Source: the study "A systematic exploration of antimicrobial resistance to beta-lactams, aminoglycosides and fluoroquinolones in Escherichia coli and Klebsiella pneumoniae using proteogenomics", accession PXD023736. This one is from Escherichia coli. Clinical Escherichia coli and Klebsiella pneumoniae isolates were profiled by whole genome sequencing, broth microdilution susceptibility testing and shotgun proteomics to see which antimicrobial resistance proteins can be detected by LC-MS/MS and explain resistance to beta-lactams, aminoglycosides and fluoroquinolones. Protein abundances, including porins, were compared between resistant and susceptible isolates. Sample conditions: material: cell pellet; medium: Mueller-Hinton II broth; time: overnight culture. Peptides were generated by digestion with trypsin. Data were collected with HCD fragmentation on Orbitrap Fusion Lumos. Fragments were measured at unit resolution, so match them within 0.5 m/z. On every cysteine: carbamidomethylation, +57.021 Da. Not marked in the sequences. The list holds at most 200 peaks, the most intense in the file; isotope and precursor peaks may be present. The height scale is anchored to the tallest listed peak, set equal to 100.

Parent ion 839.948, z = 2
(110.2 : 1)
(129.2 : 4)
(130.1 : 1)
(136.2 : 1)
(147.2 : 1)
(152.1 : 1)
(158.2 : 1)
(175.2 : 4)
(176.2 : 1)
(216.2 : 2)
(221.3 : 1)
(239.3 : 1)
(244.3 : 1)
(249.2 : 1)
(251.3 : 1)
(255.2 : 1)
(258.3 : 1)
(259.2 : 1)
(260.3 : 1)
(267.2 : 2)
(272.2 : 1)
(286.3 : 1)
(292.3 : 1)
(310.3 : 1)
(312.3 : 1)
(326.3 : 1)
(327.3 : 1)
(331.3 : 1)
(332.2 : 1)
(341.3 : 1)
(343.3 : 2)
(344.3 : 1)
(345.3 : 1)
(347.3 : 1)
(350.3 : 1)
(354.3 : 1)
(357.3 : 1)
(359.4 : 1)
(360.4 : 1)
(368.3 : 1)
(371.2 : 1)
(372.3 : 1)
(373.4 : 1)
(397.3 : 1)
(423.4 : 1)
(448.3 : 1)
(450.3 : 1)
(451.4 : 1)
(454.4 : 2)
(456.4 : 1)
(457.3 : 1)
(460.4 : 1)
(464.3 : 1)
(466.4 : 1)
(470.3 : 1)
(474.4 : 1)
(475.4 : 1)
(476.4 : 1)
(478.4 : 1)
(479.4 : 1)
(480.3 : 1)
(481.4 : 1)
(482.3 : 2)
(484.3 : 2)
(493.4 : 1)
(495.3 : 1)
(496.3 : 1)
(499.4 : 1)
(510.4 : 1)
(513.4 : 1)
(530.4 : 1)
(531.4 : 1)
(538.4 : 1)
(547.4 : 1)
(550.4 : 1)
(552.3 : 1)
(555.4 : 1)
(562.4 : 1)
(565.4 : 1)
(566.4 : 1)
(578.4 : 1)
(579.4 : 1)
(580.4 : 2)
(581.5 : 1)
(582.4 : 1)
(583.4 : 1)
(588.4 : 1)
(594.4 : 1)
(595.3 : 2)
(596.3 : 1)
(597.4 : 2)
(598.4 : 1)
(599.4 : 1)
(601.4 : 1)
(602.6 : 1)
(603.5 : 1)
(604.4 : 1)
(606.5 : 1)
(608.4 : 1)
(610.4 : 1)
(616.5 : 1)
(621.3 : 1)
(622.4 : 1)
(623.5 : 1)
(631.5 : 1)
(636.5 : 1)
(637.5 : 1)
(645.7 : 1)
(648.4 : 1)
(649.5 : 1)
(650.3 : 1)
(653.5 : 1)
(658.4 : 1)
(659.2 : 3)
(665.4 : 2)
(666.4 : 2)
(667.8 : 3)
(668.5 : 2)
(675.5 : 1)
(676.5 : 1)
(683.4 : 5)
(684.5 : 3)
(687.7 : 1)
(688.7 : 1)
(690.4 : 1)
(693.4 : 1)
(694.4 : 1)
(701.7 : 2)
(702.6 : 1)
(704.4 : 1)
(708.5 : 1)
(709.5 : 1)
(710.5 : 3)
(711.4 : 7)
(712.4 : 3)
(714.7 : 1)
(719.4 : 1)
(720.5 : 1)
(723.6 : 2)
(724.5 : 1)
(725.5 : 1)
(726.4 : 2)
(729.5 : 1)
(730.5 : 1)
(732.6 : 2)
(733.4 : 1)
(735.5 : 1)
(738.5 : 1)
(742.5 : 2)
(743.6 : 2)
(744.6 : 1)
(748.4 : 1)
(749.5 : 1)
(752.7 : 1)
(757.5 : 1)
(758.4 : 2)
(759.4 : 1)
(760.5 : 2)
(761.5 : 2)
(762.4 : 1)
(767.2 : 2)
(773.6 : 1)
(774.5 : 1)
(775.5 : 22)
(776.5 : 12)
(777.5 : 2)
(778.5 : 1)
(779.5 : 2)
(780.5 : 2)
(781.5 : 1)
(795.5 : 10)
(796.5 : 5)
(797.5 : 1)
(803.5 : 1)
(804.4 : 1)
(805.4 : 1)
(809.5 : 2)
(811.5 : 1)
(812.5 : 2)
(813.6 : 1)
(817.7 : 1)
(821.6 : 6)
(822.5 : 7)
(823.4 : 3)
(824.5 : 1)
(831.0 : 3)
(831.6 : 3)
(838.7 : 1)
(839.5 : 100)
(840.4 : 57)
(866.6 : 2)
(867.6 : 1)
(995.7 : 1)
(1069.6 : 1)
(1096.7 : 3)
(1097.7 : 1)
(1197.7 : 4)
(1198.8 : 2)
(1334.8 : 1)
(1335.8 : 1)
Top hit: SKEHTTEHLRAELK
Confidence: high, 99%
PTMs: none; Chemical formula: C71H119N23O24; Theoretical neutral mass: 1677.8798 Da; Share of listed intensity explained: 15%; Bond coverage: 11 of 13; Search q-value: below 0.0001; Source protein: Uncharacterized protein YqjD (yqjD, P64583); Protein positions: 2-15; Protein's organism: Escherichia coli; Neutral mass: 1677.881 Da
Fragment matches: 147.2 y1, 260.3 y2, 460.4 y4, 616.5 y5, 729.5 y6, 866.6 y7, 995.7 y8, 1096.7 y9, 1197.7 y10, 1334.8 y11, 667.8 y11²⁺, 732.6 y12²⁺, 216.2 b2, 345.3 b3, 482.3 b4, 583.4 b5, 710.5 b12²⁺, 767.2 b13²⁺, 129.2 y1-H2O, 711.4 y6-H2O, 723.6 y12-H2O²⁺, 327.3 b3-H2O, 464.3 b4-H2O, 565.4 b5-H2O, 795.5 b7-H2O, 831.0 prec-H2O²⁺, 730.5 y6 13C, 867.6 y7 13C, 1097.7 y9 13C, 1198.8 y10 13C, 1335.8 y11 13C